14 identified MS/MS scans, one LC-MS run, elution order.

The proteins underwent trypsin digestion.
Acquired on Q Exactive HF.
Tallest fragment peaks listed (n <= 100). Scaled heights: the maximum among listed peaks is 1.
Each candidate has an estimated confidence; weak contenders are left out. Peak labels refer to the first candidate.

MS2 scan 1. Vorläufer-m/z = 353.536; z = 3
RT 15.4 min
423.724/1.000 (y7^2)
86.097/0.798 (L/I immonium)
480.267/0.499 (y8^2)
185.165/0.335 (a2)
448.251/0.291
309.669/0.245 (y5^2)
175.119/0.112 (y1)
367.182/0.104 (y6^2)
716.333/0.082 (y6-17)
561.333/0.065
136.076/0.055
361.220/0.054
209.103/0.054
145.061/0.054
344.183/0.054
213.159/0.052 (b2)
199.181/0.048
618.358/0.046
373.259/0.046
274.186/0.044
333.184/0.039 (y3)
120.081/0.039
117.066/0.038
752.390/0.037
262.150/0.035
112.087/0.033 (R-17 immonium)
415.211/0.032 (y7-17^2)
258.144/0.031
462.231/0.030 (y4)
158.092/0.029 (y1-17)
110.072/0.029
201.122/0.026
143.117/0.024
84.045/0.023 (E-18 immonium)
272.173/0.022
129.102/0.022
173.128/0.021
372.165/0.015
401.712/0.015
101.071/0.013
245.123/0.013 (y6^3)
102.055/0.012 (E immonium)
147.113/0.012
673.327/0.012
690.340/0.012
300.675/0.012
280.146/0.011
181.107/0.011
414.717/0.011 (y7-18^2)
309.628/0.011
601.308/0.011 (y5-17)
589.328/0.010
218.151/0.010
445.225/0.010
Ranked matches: {"VILDRETGR": 0.99}
Calculated mass: 1057.5880 Da | Bond coverage: 7 of 8

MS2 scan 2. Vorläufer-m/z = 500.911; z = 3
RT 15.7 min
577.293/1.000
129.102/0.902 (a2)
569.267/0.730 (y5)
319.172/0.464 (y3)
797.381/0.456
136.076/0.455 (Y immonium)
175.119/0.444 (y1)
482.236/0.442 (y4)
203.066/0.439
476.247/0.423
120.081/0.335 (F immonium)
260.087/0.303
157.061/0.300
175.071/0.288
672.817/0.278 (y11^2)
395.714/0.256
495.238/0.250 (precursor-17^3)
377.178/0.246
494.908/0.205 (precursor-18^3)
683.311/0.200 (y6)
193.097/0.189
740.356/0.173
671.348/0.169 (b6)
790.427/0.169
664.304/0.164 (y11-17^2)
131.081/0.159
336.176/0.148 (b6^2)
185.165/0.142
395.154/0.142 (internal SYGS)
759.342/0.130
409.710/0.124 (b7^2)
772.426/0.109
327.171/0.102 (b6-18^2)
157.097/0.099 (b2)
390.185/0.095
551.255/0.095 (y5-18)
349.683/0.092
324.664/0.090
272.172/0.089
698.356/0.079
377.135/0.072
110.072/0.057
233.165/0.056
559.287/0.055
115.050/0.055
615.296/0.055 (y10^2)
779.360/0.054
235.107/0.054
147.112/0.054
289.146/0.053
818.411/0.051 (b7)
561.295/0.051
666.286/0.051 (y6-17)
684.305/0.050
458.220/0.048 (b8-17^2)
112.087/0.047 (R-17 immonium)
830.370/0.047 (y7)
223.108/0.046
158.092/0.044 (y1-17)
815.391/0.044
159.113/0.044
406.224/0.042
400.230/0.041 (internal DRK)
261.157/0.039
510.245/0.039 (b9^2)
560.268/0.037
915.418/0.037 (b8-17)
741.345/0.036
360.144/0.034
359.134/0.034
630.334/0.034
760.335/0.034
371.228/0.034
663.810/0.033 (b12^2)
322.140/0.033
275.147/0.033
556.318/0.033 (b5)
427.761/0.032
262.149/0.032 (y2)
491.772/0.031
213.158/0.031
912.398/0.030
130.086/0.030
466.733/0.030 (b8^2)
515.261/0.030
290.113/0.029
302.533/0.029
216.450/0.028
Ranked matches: {"GVDRKDFNSYGSR": 0.99}
Calculated mass: 1499.7117 Da | Bond coverage: 10 of 12

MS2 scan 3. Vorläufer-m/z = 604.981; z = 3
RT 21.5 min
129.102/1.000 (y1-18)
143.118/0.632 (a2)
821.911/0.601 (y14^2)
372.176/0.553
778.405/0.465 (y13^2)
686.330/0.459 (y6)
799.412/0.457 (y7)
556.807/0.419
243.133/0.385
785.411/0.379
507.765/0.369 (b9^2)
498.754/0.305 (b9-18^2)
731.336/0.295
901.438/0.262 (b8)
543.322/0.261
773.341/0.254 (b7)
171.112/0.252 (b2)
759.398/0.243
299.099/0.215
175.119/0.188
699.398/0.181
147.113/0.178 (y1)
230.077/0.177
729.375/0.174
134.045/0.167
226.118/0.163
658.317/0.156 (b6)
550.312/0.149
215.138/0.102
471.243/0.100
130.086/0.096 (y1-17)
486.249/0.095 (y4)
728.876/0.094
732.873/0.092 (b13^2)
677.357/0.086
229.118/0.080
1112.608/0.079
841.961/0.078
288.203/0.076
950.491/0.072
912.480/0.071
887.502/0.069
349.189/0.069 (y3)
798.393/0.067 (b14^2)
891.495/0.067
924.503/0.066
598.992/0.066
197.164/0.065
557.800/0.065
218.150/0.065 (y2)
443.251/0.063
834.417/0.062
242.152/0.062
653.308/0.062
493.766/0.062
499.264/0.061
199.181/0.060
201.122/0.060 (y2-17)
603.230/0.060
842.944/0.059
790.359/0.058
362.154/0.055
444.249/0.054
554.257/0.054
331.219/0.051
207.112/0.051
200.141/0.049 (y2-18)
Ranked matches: {"AVSERDDKLLAEHMAK": 0.99}
Calculated mass: 1811.9200 Da | Bond coverage: 11 of 15
Likely interfering peptide: KLIGATDPQKSEPGTIR, charge 3, m/z 604.34; its peaks: y1 175.119, y2 288.203, y5 543.322, b7 699.398, y7 759.398, y10 1112.608

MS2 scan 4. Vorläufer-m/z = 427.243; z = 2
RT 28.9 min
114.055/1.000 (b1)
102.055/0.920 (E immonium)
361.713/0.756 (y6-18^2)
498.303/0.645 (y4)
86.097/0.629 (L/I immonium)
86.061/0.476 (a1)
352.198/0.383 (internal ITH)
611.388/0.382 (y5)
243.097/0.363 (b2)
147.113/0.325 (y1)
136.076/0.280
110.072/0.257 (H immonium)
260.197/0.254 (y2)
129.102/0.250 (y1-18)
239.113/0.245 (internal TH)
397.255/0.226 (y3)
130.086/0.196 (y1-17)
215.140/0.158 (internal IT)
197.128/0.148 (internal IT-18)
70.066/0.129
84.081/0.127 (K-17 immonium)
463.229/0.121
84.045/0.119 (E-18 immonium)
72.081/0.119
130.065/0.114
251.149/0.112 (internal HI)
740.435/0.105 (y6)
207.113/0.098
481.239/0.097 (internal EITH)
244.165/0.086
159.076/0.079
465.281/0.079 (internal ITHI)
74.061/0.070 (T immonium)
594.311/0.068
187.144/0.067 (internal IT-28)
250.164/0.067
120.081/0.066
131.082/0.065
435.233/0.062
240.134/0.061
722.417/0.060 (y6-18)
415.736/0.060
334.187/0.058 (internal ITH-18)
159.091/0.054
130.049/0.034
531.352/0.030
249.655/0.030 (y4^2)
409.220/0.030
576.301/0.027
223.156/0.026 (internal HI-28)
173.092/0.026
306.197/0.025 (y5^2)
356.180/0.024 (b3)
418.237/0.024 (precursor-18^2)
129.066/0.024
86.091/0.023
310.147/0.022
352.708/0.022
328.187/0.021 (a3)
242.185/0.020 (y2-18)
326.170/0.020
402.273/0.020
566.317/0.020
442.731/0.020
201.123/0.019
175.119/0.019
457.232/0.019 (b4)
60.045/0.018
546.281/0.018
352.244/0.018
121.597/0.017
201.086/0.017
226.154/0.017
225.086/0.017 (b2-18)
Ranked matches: {"(ac)-AEITHIK": 0.99}
Calculated mass: 852.4705 Da | Bond coverage: 6 of 6

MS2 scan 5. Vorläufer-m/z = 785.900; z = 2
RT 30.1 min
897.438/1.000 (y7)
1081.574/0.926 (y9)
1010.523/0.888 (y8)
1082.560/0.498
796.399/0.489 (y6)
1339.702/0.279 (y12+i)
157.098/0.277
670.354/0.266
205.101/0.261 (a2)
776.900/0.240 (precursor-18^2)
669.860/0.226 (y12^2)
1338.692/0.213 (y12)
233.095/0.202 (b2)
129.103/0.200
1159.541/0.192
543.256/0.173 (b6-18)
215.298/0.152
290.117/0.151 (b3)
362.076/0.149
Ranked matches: {"TMGSLALTSKENYR": 0.90}
Calculated mass: 1569.7821 Da | Bond coverage: 6 of 13

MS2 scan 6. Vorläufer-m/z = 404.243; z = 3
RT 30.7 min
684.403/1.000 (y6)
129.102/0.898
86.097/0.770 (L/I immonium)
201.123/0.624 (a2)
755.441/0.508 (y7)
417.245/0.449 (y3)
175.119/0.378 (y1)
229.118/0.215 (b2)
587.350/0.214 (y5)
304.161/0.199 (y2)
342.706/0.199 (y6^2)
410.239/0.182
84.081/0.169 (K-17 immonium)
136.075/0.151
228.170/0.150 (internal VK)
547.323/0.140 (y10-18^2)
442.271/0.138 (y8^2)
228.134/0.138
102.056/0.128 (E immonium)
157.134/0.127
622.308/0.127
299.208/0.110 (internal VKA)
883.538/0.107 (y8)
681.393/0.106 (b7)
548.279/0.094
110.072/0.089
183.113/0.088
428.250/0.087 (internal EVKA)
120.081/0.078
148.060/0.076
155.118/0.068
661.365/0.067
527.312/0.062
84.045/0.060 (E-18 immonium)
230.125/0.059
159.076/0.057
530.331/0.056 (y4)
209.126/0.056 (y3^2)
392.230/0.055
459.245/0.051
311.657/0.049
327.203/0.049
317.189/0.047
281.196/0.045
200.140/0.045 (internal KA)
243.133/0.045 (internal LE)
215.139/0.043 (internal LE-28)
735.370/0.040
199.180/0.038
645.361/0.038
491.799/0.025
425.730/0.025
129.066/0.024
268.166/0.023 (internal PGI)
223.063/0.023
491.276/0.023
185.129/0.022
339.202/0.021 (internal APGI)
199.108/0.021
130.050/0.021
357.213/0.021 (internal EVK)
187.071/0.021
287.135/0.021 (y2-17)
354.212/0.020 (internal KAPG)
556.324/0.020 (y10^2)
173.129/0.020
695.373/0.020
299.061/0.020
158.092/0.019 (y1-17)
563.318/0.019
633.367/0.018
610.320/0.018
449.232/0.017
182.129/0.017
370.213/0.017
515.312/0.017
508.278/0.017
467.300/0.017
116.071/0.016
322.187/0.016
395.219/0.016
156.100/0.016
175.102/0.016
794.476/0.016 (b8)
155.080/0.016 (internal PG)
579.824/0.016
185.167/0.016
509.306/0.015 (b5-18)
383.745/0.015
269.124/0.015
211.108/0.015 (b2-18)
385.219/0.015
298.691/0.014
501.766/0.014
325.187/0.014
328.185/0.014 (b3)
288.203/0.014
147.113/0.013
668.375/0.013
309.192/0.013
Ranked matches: {"VEVKAPGILER": 0.99}
Calculated mass: 1209.7081 Da | Bond coverage: 10 of 10

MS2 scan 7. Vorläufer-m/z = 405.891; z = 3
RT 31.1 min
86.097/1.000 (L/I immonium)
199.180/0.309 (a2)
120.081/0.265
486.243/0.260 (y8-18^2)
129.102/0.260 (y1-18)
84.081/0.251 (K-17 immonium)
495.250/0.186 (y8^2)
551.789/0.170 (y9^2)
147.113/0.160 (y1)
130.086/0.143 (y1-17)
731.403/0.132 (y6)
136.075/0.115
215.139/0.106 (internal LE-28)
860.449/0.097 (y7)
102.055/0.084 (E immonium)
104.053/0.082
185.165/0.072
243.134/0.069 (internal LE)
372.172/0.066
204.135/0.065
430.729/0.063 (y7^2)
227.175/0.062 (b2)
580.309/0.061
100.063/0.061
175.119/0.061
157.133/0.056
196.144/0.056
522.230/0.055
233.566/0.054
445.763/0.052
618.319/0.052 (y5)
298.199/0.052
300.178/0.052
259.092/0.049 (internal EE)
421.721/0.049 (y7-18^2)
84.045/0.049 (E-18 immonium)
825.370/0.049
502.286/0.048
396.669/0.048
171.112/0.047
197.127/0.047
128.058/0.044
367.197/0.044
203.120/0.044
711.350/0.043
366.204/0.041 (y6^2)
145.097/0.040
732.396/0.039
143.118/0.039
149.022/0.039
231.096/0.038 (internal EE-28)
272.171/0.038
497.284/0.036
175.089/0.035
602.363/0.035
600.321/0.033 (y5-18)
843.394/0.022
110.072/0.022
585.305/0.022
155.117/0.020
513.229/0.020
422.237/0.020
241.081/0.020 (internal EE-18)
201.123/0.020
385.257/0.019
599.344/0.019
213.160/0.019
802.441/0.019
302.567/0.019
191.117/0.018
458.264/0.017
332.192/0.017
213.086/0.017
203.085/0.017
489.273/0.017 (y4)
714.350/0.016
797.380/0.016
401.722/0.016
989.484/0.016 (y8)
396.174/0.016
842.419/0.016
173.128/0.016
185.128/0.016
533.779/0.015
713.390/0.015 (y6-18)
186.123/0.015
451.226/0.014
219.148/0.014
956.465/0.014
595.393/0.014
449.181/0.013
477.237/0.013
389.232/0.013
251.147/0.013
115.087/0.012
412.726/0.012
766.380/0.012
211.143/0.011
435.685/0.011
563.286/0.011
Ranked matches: {"LLEELERGEK": 0.99}
Calculated mass: 1214.6507 Da | Bond coverage: 7 of 9

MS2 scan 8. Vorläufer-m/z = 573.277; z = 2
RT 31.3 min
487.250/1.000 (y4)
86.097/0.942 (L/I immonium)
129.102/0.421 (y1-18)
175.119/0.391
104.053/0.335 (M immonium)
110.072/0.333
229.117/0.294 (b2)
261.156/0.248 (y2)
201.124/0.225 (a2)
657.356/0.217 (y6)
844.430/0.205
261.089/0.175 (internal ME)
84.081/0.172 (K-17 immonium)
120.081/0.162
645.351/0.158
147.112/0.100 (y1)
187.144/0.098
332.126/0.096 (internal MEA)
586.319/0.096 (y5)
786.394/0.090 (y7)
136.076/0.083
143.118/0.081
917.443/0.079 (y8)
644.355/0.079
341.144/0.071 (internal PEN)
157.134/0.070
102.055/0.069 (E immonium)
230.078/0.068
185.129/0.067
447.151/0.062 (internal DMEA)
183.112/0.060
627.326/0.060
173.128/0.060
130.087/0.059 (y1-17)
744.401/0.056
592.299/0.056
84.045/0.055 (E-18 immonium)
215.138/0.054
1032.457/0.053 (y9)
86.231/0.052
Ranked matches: {"LDMEAVPENK": 0.99}
Calculated mass: 1144.5434 Da | Bond coverage: 8 of 9

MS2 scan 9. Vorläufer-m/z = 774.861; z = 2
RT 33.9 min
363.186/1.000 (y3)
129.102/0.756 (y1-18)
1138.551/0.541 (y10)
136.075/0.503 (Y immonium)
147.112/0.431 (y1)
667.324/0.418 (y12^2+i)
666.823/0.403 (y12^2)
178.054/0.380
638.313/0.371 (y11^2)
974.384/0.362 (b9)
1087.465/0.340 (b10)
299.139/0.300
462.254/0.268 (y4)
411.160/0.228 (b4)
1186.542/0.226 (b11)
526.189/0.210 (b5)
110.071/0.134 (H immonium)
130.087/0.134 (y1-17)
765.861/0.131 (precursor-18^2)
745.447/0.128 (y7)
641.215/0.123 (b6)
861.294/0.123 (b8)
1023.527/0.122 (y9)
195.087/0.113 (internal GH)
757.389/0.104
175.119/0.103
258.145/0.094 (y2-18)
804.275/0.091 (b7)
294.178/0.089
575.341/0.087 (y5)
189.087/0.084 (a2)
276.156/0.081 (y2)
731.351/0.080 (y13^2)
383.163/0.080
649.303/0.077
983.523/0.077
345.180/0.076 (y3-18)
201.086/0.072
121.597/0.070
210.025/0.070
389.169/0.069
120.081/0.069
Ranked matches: {"SEGHDDYGLLVSEK": 0.99}
Calculated mass: 1547.7104 Da | Bond coverage: 13 of 13

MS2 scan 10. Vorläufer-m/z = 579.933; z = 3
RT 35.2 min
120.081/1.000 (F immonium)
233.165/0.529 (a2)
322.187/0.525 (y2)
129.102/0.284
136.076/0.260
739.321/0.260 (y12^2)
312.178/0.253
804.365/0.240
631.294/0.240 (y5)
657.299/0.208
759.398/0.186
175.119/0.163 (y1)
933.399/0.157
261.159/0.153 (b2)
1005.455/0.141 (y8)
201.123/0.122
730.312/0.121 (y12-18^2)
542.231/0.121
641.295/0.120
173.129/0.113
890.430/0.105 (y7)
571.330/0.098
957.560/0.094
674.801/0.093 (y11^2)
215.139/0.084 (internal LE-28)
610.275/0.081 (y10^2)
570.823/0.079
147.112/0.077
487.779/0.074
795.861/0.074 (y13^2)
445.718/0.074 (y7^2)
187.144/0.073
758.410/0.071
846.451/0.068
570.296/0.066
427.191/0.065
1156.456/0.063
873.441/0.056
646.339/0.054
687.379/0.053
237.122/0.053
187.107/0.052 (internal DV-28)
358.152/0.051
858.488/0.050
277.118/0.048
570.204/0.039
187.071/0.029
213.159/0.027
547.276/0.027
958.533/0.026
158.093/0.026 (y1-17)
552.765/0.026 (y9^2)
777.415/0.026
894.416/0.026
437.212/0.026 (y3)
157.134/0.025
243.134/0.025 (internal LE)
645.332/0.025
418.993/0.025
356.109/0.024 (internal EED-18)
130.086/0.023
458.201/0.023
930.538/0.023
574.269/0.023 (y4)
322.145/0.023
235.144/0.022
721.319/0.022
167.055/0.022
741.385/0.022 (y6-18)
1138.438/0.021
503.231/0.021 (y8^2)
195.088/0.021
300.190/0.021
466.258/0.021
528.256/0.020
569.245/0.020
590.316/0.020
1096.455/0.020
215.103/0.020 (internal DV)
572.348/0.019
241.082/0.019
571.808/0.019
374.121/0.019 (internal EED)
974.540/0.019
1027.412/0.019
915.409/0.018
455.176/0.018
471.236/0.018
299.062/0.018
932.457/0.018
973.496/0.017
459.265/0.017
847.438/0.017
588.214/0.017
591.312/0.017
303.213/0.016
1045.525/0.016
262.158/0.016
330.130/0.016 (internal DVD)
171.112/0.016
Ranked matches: {"FLEEDVDMKGHDFR": 0.99}
Calculated mass: 1736.7828 Da | Bond coverage: 12 of 13
Likely interfering peptide: HGYIGEFEYVDDHR, charge 3, m/z 579.59; its peaks: b2 195.088, y2 312.178, b3 358.152, b4 471.236, b5 528.256, y4 542.231, y5 641.295, b6 657.299, b7 804.365, y7 933.399

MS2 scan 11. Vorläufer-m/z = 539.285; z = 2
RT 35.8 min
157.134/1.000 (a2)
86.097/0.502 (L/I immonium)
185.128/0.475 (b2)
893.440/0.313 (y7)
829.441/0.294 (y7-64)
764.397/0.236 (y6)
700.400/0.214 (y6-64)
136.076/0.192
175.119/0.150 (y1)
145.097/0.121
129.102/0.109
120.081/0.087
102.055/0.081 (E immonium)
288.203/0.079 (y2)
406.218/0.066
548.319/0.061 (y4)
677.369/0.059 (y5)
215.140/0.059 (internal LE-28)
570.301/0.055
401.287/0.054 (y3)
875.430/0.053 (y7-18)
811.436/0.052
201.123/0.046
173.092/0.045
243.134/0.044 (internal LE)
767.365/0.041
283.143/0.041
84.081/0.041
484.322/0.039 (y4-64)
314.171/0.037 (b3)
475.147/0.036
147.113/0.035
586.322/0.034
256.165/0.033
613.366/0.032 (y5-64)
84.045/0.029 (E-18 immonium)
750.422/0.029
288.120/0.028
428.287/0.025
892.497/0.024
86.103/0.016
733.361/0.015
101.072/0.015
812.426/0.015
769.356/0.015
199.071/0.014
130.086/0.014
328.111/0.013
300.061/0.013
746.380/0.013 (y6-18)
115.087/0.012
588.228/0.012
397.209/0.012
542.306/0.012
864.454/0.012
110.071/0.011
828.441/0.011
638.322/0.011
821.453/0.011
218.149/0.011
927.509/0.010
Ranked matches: {"ALESEM(ox)LLR": 0.99}
Calculated mass: 1076.5536 Da | Bond coverage: 7 of 8

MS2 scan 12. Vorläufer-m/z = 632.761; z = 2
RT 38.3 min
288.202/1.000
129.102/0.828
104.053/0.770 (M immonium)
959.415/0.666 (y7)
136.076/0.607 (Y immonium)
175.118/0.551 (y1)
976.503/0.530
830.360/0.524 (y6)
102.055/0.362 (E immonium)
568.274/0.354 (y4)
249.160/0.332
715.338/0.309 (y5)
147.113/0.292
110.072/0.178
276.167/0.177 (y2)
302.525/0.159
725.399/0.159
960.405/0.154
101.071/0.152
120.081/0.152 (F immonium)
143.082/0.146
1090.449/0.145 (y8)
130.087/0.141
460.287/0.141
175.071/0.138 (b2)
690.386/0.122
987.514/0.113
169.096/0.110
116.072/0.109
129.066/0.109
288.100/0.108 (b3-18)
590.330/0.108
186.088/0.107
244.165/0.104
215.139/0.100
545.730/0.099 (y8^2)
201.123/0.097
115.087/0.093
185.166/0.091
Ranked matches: {"SSMEDFYETR": 0.99}
Calculated mass: 1263.5078 Da | Bond coverage: 7 of 9

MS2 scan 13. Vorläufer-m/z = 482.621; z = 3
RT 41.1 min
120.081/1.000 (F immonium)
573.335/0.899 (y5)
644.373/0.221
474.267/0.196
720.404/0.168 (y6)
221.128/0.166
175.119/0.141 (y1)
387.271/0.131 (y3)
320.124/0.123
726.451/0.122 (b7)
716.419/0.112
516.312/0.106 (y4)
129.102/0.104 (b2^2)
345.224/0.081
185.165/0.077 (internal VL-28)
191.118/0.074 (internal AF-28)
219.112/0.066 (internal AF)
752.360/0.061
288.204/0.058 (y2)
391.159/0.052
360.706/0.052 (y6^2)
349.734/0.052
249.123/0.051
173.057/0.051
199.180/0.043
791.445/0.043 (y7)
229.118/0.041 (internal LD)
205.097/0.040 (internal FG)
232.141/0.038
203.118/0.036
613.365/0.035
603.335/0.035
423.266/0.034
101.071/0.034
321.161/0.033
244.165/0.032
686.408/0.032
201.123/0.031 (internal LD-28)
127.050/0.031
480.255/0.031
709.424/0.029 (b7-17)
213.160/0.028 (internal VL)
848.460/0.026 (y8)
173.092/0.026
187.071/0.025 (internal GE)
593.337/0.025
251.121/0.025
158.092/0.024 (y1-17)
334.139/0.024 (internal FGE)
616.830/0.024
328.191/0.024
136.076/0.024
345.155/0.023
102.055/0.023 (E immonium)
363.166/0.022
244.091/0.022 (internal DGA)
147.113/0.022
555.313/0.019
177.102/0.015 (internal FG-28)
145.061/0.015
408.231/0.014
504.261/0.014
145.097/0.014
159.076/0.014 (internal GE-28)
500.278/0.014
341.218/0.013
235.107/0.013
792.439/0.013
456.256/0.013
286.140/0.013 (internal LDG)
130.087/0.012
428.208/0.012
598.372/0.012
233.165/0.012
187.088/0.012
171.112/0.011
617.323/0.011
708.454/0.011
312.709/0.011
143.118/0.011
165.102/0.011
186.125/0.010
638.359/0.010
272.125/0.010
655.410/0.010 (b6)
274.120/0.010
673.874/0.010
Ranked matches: {"KKLLDGAFGEVLR": 0.99}
Calculated mass: 1444.8402 Da | Bond coverage: 9 of 12
Likely interfering peptide: GDFAIDIGR, charge 2, m/z 482.25; its peaks: b2 173.057, y2 232.141, b3 320.124, y3 345.224, b4 391.159, y6 644.373

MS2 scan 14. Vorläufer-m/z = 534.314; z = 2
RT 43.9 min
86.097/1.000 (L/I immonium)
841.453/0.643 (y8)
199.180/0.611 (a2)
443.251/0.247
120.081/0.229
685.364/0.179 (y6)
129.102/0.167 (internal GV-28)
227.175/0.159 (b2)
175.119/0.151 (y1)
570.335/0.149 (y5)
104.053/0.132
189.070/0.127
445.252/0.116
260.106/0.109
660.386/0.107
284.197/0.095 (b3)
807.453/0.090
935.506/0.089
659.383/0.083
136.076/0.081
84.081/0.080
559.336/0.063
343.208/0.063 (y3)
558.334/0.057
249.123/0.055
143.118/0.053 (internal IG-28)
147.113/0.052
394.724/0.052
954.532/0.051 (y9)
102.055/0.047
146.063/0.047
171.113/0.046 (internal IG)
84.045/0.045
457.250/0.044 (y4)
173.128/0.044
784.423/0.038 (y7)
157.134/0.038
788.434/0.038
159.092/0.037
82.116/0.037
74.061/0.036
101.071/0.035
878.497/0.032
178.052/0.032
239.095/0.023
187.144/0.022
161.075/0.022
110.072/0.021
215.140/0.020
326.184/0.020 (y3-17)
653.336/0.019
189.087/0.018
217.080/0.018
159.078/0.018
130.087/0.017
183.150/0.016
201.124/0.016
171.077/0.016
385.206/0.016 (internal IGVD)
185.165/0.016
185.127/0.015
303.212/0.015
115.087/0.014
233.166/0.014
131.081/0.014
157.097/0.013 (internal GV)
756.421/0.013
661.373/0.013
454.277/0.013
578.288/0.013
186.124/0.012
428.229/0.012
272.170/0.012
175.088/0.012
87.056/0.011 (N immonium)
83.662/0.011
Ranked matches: {"IIGVDLNPAR": 0.99}
Calculated mass: 1066.6135 Da | Bond coverage: 8 of 9
Likely interfering peptide: MGAFTLGVNR, charge 2, m/z 533.28; its peaks: b2 189.070, b3 260.106, y4 445.252, y5 558.334, y6 659.383